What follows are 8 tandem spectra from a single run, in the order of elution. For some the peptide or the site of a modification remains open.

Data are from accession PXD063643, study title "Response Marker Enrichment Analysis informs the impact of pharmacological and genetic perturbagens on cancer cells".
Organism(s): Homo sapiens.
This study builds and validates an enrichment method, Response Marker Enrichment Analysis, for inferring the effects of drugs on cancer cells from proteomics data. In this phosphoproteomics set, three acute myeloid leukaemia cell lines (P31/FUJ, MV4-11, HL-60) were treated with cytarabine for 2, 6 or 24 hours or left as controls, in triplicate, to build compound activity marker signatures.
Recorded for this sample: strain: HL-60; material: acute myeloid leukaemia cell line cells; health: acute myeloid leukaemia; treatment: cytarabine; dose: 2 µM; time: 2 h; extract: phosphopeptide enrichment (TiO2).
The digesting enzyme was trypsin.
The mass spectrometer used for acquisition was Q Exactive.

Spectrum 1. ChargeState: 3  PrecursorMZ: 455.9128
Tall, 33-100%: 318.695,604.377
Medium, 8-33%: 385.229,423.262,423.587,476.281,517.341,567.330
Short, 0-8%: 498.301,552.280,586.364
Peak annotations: 423.26: prec-H3PO4^3; 498.30: b(4); 517.34: y(4); 567.33: b(5)-H3PO4; 586.36: y(5)-H2O; 604.38: y(5)
Proposed peptide: RIDIS(ph)PSTLRK (fairly high, 85%); alternatively RIDISPS(ph)TLRK (very low, 5%)
These differ only in where the modification sits.
Precursor mass error: -0.8 ppm
Backbone bonds with an ion: 3 of 10
Protein: Bcl-2-associated transcription factor 1 (BCLAF1, Q9NYF8)
Protein positions: 654-664
Residues the ladder does not order: R1-I4, S5-P6, T8-K11

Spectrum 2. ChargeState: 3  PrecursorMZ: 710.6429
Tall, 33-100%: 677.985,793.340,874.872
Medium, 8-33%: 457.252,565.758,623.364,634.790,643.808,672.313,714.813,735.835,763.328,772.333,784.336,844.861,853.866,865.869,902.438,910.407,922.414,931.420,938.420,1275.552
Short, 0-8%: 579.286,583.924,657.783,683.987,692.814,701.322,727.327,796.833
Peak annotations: nothing assigned
Proposed peptide: none found

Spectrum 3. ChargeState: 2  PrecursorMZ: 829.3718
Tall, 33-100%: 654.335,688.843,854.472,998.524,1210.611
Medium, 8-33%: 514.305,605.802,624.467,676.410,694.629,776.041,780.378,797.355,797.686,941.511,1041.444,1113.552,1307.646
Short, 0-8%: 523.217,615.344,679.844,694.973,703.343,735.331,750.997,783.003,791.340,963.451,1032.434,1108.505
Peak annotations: 780.38: prec-H3PO4^2; 854.47: y(7); 941.51: y(8); 1108.51: y(9)
Proposed peptide: DFTWS(ph)STLTVHQR (low, 40%); alternatively DFT(ph)WSSTLTVHQR (very low, 10%); alternatively DFTWSS(ph)TLTVHQR (very low, 5%); alternatively another sequence or form (low, 45%)
These differ only in where the modification sits.

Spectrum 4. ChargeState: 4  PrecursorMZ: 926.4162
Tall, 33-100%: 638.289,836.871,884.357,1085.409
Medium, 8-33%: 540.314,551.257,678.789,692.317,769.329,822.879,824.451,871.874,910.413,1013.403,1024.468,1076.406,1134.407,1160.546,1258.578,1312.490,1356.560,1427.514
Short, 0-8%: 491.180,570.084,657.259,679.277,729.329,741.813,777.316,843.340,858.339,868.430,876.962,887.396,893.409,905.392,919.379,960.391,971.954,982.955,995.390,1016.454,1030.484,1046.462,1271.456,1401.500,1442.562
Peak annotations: nothing assigned
Proposed peptide: not identified

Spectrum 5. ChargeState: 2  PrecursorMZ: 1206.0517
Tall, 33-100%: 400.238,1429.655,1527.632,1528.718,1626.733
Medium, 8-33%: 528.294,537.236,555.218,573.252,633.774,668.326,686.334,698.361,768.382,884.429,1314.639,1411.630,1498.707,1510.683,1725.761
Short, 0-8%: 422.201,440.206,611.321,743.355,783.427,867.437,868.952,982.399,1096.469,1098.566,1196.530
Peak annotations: 528.29: y(4); 573.25: b(5); 611.32: y(5)-H2O; 668.33: b(6)-H2O; 686.33: b(6); 698.36: y(6)-H3PO4; 768.38: b(7)-NH3; 867.44: b(8)-NH3; 884.43: y(8)-H3PO4; 982.40: y(8); 1098.57: y(10)-H3PO4; 1196.53: y(10); 1314.64: y(12)-H3PO4; 1429.66: y(13)-H3PO4; 1527.63: y(13); 1528.72: y(14)-H3PO4; 1725.76: y(15)
Proposed peptide: ENLTDLVVDTDTLGES(ph)TQPQR (medium, 65%); alternatively ENLTDLVVDTDTLGEST(ph)QPQR (very low, 35%)
These differ only in where the modification sits.
Protein: Mediator of DNA damage checkpoint protein 1 (MDC1, Q14676)
Protein positions: 643-663

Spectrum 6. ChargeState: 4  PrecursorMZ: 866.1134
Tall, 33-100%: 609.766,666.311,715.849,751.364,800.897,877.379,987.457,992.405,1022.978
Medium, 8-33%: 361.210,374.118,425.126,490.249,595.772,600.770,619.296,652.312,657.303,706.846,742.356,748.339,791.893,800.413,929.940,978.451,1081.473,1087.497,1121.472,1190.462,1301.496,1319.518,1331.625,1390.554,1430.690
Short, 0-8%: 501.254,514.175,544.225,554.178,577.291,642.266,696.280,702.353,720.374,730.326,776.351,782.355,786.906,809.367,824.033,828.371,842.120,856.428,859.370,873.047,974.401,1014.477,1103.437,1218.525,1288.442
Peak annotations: nothing assigned
Proposed peptide: none found

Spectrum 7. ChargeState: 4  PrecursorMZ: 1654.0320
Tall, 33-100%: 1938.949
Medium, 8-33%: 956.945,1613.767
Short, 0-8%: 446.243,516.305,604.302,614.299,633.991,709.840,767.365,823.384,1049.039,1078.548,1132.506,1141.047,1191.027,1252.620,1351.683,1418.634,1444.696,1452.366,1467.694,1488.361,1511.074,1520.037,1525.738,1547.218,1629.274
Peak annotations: nothing assigned
Proposed peptide: none found

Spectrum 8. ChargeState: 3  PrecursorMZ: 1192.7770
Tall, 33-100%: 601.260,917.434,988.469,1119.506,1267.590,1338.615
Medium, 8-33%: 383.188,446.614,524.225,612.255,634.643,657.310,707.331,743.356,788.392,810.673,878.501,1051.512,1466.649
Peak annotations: nothing assigned
Proposed peptide: no reliable match